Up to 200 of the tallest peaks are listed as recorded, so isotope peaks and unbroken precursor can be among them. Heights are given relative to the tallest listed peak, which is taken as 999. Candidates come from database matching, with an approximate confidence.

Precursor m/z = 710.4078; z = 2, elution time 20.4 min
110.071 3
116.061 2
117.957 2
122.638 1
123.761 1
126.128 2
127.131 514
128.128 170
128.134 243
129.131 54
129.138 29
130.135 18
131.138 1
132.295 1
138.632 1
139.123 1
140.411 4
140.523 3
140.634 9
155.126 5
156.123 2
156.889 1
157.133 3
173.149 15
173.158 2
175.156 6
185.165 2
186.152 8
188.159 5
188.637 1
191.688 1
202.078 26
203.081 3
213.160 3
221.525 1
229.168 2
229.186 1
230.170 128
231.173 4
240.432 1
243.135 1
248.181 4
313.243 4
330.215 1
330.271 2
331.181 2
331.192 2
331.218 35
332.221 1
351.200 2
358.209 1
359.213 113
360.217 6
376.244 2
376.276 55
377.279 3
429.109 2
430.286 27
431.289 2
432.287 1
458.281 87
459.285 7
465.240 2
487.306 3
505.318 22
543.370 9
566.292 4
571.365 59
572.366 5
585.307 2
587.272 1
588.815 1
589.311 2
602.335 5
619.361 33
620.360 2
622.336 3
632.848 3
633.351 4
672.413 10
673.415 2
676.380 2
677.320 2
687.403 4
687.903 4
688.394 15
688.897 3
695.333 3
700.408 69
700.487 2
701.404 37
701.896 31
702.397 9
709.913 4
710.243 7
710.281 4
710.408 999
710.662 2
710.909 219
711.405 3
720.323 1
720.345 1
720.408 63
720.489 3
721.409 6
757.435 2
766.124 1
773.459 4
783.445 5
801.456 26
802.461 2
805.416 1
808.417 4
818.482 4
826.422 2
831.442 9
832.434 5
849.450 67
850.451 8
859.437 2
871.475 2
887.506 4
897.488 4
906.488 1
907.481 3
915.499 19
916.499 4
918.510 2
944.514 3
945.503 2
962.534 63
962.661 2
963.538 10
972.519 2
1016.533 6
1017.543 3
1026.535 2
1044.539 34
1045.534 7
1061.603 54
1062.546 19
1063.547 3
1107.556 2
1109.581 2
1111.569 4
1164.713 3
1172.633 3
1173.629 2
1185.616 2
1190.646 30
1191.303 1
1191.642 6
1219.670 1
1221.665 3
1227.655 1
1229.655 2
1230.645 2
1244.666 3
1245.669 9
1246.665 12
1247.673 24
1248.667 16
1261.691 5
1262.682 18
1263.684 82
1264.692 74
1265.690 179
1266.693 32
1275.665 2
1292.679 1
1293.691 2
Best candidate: [TMT6plex]-EVIETNEK[TMT6plex]
Conf.: almost certain, 99%
Other possibilities: -
Theoretical neutral mass: 1418.8023 Da
Precursor error: -0.9 ppm
Explained intensity: 80%
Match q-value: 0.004
Precursor neutral mass: 1418.801 Da
Termini: one end was not made by the enzyme
Fragment matches:
376.276: y1
505.318: y2
619.361: y3
720.408: y4
849.450: y5
962.534: y6
1061.603: y7
359.213: b1
458.281: b2
571.365: b3
700.408: b4
801.456: b5
915.499: b6
1044.539: b7
487.306: y2-H2O
602.335: y3-NH3
702.397: y4-H2O
831.442: y5-H2O
945.503: y6-NH3
783.445: b5-H2O
897.488: b6-H2O
1026.535: b7-H2O
331.218: a1
430.286: a2
543.370: a3
672.413: a4
773.459: a5
887.506: a6
701.896: prec-NH3^2
710.408: prec^2
185.165: internal VI-CO
213.160: internal VI
243.135: internal IE
230.170: whole tag
126.128: reporter ion
127.131: reporter ion
128.128: reporter ion
128.134: reporter ion
129.131: reporter ion
129.138: reporter ion
130.135: reporter ion
131.138: reporter ion
231.173: whole tag+i
332.221: a1+i
360.217: b1+i
377.279: y1+i
431.289: a2+i
459.285: b2+i
572.366: b3+i
620.360: y3+i
673.415: a4+i
710.909: prec^2+i
711.405: prec^2+2i
721.409: y4+i
802.461: b5+i
850.451: y5+i
916.499: b6+i
963.538: y6+i
1045.534: b7+i

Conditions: The biological material was derived from Chryseobacterium sp. P567. Experimental condition: strain: WX1; material: cells; time: 24 h; medium: doxycycline degradation medium. The peptides come from proteins digested with trypsin. The measurements used Orbitrap Exploris 480 as the mass spectrometer and HCD for fragmentation.